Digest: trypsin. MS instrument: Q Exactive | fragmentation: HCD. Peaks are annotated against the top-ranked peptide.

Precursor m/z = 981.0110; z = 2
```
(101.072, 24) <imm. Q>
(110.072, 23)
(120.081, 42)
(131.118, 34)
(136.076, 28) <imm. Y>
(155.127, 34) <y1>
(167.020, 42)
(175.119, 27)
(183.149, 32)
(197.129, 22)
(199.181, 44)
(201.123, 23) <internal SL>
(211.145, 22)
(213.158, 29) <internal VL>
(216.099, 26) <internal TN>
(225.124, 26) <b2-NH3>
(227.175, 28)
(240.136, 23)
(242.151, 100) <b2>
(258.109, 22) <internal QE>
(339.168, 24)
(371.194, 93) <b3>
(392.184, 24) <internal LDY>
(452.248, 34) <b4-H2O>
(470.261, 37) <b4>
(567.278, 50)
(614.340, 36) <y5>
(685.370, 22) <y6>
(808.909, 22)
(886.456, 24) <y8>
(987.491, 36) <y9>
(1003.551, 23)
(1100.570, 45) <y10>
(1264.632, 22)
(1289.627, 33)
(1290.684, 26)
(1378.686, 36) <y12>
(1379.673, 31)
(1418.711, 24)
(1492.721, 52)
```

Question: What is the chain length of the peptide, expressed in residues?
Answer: It has 17 residues.

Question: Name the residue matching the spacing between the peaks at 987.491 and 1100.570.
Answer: Observed difference: 113.079. Matching residue: leucine or isoleucine (L/I). Residue mass: 113.084.

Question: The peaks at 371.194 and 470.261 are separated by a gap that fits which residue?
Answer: The peaks are 99.067 apart, matching valine (V) with residue mass 99.068.

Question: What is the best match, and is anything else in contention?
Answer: LQEVLDYLTNSASLQMK[Label:13C(6)15N(2)]
Conf.: 0.99
Lower-ranked matches: none close

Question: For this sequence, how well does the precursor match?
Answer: A theoretical m/z of 981.0106 puts the error at +0.4 ppm.

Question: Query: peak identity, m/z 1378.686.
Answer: m/z 1378.686 = y12; the last 12 residues (DYLTNSASLQMK), charge 1+.

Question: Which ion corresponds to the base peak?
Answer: Assignment for m/z 242.151: b2, i.e. the first 2 residues (LQ), charge 1+.